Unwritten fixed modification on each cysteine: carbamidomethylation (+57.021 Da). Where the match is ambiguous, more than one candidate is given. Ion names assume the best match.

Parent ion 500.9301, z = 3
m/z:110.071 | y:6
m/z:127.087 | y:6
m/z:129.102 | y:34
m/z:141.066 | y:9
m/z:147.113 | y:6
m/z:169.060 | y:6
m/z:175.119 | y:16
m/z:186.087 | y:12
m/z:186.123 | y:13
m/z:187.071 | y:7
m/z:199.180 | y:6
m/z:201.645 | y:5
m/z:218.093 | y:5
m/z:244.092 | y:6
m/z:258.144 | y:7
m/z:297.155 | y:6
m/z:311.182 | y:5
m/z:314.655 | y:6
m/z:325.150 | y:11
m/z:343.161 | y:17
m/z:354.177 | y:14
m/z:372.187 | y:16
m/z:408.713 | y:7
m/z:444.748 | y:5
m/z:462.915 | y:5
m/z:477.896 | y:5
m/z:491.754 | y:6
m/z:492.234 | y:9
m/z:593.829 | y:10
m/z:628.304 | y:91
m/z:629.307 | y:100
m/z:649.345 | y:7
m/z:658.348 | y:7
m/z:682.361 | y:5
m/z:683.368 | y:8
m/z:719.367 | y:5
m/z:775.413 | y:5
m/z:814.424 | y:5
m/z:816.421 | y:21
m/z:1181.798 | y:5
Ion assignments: 175.119: y(1) +R, 201.645: y(3)^2 +VK, 719.367: y(6) +SDD, 816.421: y(7) +P, 408.713: y(7)^2, 593.829: y(9)^2 +K(gg)K, 658.348: y(10)^2 +E, 186.087: b(2) +AN, 649.345: y(10)-18^2, 169.060: b(2)-17
Call: ANEK(gg)KPSDDVKR - likely; else ANEKK(gg)PSDDVKR - unlikely
These differ only in where the modification sits.
Protein's organism: Phaffia rhodozyma

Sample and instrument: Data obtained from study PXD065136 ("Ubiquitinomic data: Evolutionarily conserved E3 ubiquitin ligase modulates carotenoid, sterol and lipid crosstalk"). Taxonomy: Phaffia rhodozyma. Sample conditions: strain: CBS 6938; genotype: wild type; material: cells; time: 12 h culture; extract: K-ε-GG ubiquitin remnant peptide enrichment. Protease for the digest: trypsin. Fragmentation was carried out by HCD, with Q Exactive HF-X as the instrument.